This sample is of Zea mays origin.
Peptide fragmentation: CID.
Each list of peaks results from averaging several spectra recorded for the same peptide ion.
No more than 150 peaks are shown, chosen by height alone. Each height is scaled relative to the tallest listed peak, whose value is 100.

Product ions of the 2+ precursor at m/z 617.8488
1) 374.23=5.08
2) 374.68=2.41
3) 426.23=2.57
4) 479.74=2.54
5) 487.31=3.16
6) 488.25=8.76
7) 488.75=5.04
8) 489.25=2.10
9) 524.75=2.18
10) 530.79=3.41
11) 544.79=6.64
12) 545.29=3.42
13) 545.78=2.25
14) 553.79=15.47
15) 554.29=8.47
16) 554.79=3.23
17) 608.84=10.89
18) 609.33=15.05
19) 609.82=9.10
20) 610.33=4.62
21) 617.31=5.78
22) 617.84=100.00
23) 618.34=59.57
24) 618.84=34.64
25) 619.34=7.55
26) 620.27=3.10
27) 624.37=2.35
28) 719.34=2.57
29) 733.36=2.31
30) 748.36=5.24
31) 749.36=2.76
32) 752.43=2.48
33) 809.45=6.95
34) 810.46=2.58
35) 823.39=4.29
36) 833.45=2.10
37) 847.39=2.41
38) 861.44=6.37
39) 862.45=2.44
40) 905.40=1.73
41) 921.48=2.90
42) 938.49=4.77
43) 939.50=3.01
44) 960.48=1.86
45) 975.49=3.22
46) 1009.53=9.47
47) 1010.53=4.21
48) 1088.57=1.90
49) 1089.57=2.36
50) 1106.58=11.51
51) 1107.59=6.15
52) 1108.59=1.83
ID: KPAEGGAHINLK (confidence 99%)
Mods: none
Monoisotopic mass: 1233.6830 Da
Cleavages seen: 10 of 11
Order not shown by the fragments: G6-A7
Ion assignments: [(617.84, "prec^2"), (618.34, "prec^2 isotope"), (618.84, "prec^2 2nd isotope"), (553.79, "y11^2"), (609.33, "prec-NH3^2"), (1106.58, "y11"), (608.84, "prec-H2O^2"), (1009.53, "y10"), (609.82, "prec-NH3^2 isotope"), (488.25, "b10^2"), (554.29, "y11^2 isotope"), (619.34, "prec^2 3rd isotope"), (809.45, "y8"), (544.79, "b11^2"), (861.44, "b9"), (1107.59, "y11 isotope"), (748.36, "b8"), (374.23, "y3"), (488.75, "b10^2 isotope"), (938.49, "y9"), (610.33, "prec-NH3^2 2nd isotope"), (1010.53, "y10 isotope"), (545.29, "b11^2 isotope"), (554.79, "y11^2 2nd isotope"), (975.49, "b10"), (487.31, "y4"), (939.50, "y9 isotope"), (749.36, "b8 isotope"), (810.46, "y8 isotope"), (426.23, "b4"), (479.74, "b10-NH3^2"), (752.43, "y7"), (862.45, "b9 isotope"), (374.68, "b8^2"), (1089.57, "b11 isotope"), (624.37, "y5"), (545.78, "b11^2 2nd isotope"), (489.25, "b10^2 2nd isotope"), (833.45, "a9"), (1088.57, "b11"), (1108.59, "y11 2nd isotope")]